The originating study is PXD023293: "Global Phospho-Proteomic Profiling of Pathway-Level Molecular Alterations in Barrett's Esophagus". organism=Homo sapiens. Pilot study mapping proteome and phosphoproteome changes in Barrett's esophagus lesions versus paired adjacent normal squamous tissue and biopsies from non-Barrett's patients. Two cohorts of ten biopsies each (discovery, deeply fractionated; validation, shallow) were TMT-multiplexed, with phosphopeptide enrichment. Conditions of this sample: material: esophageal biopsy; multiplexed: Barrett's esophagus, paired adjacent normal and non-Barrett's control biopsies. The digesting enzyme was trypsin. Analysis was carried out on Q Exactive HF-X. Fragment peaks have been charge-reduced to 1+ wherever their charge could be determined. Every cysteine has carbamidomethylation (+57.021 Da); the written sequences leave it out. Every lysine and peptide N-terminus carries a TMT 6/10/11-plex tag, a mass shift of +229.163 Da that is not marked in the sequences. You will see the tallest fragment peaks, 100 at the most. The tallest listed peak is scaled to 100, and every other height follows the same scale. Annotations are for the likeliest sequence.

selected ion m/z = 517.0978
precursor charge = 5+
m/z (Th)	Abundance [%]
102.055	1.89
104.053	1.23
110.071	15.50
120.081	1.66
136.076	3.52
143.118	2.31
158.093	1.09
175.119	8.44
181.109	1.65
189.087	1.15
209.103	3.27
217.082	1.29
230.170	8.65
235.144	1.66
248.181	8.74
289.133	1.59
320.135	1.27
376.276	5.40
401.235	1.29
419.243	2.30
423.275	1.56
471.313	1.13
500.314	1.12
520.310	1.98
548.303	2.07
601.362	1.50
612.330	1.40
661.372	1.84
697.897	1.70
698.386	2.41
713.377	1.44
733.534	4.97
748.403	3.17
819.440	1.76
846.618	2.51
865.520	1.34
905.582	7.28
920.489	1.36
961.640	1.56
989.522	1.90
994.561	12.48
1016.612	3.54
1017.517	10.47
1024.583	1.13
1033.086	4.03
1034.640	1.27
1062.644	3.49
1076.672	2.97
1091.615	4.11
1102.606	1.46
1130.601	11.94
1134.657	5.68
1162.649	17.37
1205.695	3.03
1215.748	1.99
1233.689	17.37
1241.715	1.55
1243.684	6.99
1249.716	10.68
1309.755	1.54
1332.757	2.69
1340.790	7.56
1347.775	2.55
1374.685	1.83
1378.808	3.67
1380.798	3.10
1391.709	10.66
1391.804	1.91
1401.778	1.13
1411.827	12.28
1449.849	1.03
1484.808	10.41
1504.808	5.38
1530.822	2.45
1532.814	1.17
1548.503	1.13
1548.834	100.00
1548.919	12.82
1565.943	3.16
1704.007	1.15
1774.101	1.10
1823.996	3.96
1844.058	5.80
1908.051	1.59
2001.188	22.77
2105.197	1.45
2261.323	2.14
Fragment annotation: 376.276 (y(1) +K), 733.534 (y(2) +K), 905.582 (y(4) +GD), 1249.716 (y(7) +SEQ), 865.520 (b(3) +DKY), 994.561 (b(4) +E), 1091.615 (b(5) +P), 1162.649 (b(6) +A), 1233.689 (b(7) +A), 1332.757 (b(8) +V), 1548.834 (b(10) +SE), 1016.612 (y(5)-NH3), 1401.778 (b(9)-H2O), 1530.822 (b(10)-H2O), 1134.657 (a(6)), 1205.695 (a(7)), 189.087 (int(SE-CO)), 217.082 (int(SE)), 102.055 (imm(E)), 136.076 (imm(Y)), 230.170 (tag ion)
Best hit: DKYEPAAVSEQGDKK (confidence 0.99)
Mods: only the fixed ones; Calculated monoisotopic mass: 2580.4571 Da; Matched intensity: 46%; Backbone bonds with an ion: 10 of 14; Stretches of unproven order: D1-Y3, S9-E10, G12-D13